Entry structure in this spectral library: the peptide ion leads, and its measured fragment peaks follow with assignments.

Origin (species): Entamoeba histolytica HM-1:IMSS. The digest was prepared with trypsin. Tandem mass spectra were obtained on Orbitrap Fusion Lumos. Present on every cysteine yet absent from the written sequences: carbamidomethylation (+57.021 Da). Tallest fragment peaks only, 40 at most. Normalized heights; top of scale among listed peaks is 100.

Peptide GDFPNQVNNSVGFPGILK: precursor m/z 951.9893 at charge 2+
155.0813=5 = int(PG),
168.0653=4,
204.0865=6,
212.1031=24 = int(PN),
229.1290=8,
240.1706=5,
243.1090=5 = int(NQ),
244.2132=10,
260.1968=19 = y(2),
268.1659=11 = int(PGI),
300.2039=5,
340.1615=34 = int(PNQ),
353.2549=5,
381.2490=8 = int(PGIL),
430.3026=6 = y(4),
439.2300=12 = int(PNQV),
487.2286=4 = int(FPNQ),
527.3549=100 = y(5),
531.2186=5 = b(5),
613.3654=4,
642.2515=5 = b(6)-NH3,
659.2717=4 = b(6),
667.3164=5 = int(PNQVNN),
674.4240=8 = y(6),
731.4440=42 = y(7),
758.3442=7 = b(7),
783.9158=8 = y(15)-NH3++,
792.4299=20 = y(15)++,
830.5118=11 = y(8),
866.4669=5,
917.5443=16 = y(9),
1031.5853=13 = y(10),
1040.4828=5,
1128.6073=7 = y(11)-NH3,
1145.6301=47 = y(11),
1244.6993=27 = y(12),
1355.7316=5 = y(13)-NH3,
1372.7592=8 = y(13),
1486.8002=7 = y(14),
1583.8552=5 = y(15)
P(correct): 99%

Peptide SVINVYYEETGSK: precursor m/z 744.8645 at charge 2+
159.1127=45 = a(2),
175.1188=16,
178.0644=15,
186.1237=10,
187.1077=42 = b(2),
213.0871=20,
228.1342=28,
242.1501=18,
244.2132=44,
259.1764=9,
289.0965=31,
291.1652=8 = y(3),
300.2049=19,
327.2037=10 = int(VIN),
374.1843=8,
392.2148=16 = y(4),
402.1803=13,
414.2345=8 = b(4),
449.1927=48,
521.2560=12 = y(5),
549.2786=8,
612.2557=80,
650.2988=13 = y(6),
680.3358=36,
711.3235=47,
813.3610=26 = y(7),
832.3991=36,
858.3932=73,
919.4288=26,
959.4386=100,
976.4226=56 = y(8),
1018.4984=11,
1069.4851=10,
1070.4757=16,
1075.4951=20 = y(9),
1087.4969=61,
1189.5347=28 = y(10),
1230.5809=8,
1247.5283=29,
1302.6161=10 = y(11)
P(correct): 99%

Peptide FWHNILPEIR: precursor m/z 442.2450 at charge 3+
147.1128=26,
155.0816=8,
175.1189=14 = y(1),
182.0811=7,
209.0785=6,
227.1027=8 = b(3)-H2O++,
242.1865=7,
252.1092=10 = int(HN),
253.0934=6,
257.6527=14 = y(4)++,
260.1965=7,
268.1658=7,
283.1154=6,
288.2032=32 = y(2),
317.2188=7,
324.1447=6 = int(WH),
327.1633=12,
335.6767=37,
352.1614=6,
365.1939=6 = int(HNI),
371.2284=7,
389.2534=15,
414.2712=43,
417.2464=9 = y(3),
446.7667=9,
465.2446=6,
471.2147=12 = b(3),
482.2613=8,
496.3004=9,
497.2701=6 = y(4)-NH3,
514.2986=100 = y(4),
527.3553=11,
575.3199=6,
578.3298=6,
585.2567=24 = b(4),
640.4403=8,
670.3472=8 = a(5),
698.3400=18 = b(5),
722.3865=9,
892.5275=7
P(correct): 99%

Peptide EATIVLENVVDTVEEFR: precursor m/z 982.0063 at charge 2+
175.1191=15 = y(1),
185.1651=9 = int(IV-CO),
201.0872=9 = b(2),
213.1601=12 = int(IV),
215.1392=13 = int(TI),
243.1339=8 = int(LE),
244.2139=11,
266.1136=9,
284.1239=35 = b(3)-H2O,
302.1346=33 = b(3),
322.1876=20 = y(2),
357.1768=9 = int(LEN),
369.2139=15,
383.1926=11,
387.2234=14 = a(4),
397.2070=36 = b(4)-H2O,
415.2194=28 = b(4),
451.2318=15 = y(3),
456.2472=7 = int(VLEN),
468.2820=7,
486.2906=8 = a(5),
496.2773=12 = b(5)-H2O,
510.2903=7,
514.2881=16 = b(5),
580.2733=14 = y(4),
609.3587=11 = b(6)-H2O,
780.3858=30 = y(6),
895.4189=30 = y(7),
951.3945=9,
994.4846=62 = y(8),
1024.4667=30,
1093.5532=20 = y(9),
1133.5226=51,
1207.5972=52 = y(10),
1319.6287=8,
1336.6360=58 = y(11),
1432.7303=9,
1449.7183=100 = y(12),
1451.7501=7,
1548.7915=50 = y(13)
P(correct): 99%

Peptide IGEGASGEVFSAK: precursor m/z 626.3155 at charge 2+
130.0862=14 = y(1)-NH3,
136.0756=26,
143.1178=25 = a(2),
147.1128=28 = y(1),
159.0764=33 = int(AS),
171.1128=84 = b(2),
182.0811=26,
187.0714=54 = int(GE),
201.1234=86 = y(2)-NH3,
217.0820=57,
218.1498=16 = y(2),
229.1183=84 = int(EV),
244.0931=44 = int(GEG),
244.2132=24,
274.1034=13 = int(SGE),
284.1600=12,
287.1347=16,
297.1070=21,
300.1554=16 = b(3),
300.2026=13,
305.1819=44 = y(3),
312.1555=13,
315.1299=24 = int(GEGA),
326.1704=15,
330.1659=19,
452.2503=60 = y(4),
551.3190=32 = y(5),
560.7676=13 = y(12)-H2O++,
565.3332=18,
581.3278=15,
609.3243=24,
676.3126=13,
680.3598=14 = y(6),
737.3817=54 = y(7),
824.4141=98 = y(8),
890.4432=14,
895.4514=32 = y(9),
952.4720=95 = y(10),
1081.5155=20 = y(11),
1138.5364=100 = y(12)
P(correct): 99%

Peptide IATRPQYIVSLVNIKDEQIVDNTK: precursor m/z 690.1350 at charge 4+
200.1394=13,
201.1233=21 = int(SL),
214.1187=17 = int(VN),
244.2131=25,
248.1607=13 = y(2),
282.1811=15,
327.2029=10 = int(LVN),
334.1978=13 = b(6)++,
362.2027=23 = y(3),
401.7322=22,
414.2350=10 = int(SLVN),
415.7297=42 = b(7)++,
458.2748=14,
472.2721=20 = b(8)++,
477.2305=32 = y(4),
547.2737=12,
556.3161=16 = b(10)-H2O++,
576.2985=35 = y(5),
595.3064=16 = y(10)++,
667.3891=33 = b(6),
708.8691=29 = y(12)++,
758.4034=42 = y(13)++,
802.4563=23 = a(7),
814.9457=13 = y(14)++,
830.4510=100 = b(7),
858.4655=85 = y(15)++,
882.1487=23 = y(23)+++,
907.9965=32 = y(16)++,
915.5413=18 = a(8),
943.5353=51 = b(8),
946.4805=13 = y(8),
965.4463=78,
993.4993=10,
1042.6053=13 = b(9),
1061.5090=48 = y(9),
1111.6257=13 = b(10)-H2O,
1129.6366=18 = b(10),
1189.6055=45 = y(10),
1302.6918=10 = y(11),
1416.7307=20 = y(12)
P(correct): 99%